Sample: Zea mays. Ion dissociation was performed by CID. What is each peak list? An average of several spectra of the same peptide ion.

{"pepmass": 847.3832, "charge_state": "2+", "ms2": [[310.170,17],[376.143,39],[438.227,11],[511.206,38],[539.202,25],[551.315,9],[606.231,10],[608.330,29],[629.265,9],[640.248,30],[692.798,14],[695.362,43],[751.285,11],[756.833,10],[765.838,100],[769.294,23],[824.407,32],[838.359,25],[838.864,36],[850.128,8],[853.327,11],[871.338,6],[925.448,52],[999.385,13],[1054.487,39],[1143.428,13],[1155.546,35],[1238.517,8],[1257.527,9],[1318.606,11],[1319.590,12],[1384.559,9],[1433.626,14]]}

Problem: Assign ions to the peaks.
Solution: y13++ (765.838), y8 (925.448), y6 (695.362), y9 (1054.487), b3 (376.143), a4 (511.206), p-NH3++ (838.864), y10 (1155.546), y7 (824.407), b5 (640.248), y5 (608.330), p-H2O++ (838.359), b4 (539.202), b6 (769.294), y2 (310.170), y12 (1433.626), b10 (1143.428), b8 (999.385), y11 iso1 (1319.590), y11 (1318.606), y3 (438.227), b6-H2O (751.285), y13-H2O++ (756.833), int PDYTE (606.231), y4 (551.315), b12 (1384.559), b11-H2O (1238.517)

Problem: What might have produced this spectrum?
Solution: YPDYTETESGLQYK, probability 0.99